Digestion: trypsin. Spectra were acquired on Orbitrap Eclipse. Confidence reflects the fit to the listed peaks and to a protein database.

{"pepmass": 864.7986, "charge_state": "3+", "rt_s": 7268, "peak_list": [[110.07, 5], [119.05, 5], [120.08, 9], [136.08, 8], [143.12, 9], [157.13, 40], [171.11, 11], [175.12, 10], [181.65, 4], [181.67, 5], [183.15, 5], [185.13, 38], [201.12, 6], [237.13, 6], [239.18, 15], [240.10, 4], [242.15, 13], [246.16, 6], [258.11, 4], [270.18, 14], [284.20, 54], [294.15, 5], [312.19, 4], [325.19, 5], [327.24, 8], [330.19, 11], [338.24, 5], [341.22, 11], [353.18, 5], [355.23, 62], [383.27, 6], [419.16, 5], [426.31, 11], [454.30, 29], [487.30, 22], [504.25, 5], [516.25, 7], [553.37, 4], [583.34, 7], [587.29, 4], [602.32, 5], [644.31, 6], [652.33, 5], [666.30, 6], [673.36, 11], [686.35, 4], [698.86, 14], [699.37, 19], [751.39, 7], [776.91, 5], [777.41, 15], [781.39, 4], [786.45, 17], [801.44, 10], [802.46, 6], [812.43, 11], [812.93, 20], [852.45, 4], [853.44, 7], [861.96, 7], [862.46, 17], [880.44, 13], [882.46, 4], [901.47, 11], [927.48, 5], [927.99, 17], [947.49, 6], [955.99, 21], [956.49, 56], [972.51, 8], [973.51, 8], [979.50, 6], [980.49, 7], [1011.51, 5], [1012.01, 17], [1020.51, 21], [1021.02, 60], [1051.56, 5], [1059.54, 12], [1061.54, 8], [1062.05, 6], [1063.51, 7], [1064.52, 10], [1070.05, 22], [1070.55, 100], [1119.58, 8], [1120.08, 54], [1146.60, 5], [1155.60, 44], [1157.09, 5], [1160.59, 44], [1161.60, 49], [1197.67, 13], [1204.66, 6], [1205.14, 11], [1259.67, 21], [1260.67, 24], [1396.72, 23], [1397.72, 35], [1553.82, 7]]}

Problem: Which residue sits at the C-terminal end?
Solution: R (arginine).

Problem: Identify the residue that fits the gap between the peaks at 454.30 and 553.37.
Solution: Gap: 99.07 | Match: valine (V) | Residue mass: 99.07

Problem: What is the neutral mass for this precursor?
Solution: M = (m/z − 1.00728) × 3 = 2591.374 Da.

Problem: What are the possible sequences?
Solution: {"ALVAVVEGMVAGVHVTSADIADQLAR": "secure"}

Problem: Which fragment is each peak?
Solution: 110.07 Imm-H | 143.12 int. VA-CO | 157.13 a(2) | 171.11 int. VA | 175.12 y(1) | 185.13 b(2) | 201.12 int. VT | 237.13 int. VH | 242.15 int. QL | 246.16 y(2) | 270.18 int. VAV | 284.20 b(3) | 294.15 int. GVH | 327.24 a(4) | 355.23 b(4) | 383.27 int. LVAV | 426.31 a(5) | 454.30 b(5) | 487.30 y(4) | 553.37 b(6) | 602.32 y(5) | 673.36 y(6) | 698.86 y(13)^2+ | 699.37 y(13)^2+ iso1 | 776.91 y(15)^2+ | 786.45 y(7) | 812.43 y(16)^2+ | 812.93 y(16)^2+ iso1 | 853.44 y(17)-NH3^2+ | 861.96 y(17)^2+ | 901.47 y(8) | 927.48 y(18)^2+ | 955.99 y(19)^2+ | 972.51 y(9) | 973.51 y(9) iso1 | 1011.51 y(20)-H2O^2+ | 1012.01 y(20)-NH3^2+ | 1020.51 y(20)^2+ | 1059.54 y(10) | 1061.54 y(21)-NH3^2+ | 1070.05 y(21)^2+ | 1119.58 y(22)^2+ | 1146.60 y(23)-NH3^2+ | 1160.59 y(11) | 1161.60 y(11) iso1 | 1259.67 y(12) | 1260.67 y(12) iso1 | 1396.72 y(13) | 1397.72 y(13) iso1

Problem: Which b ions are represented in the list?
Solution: b2, b3, b4, b5 and b6.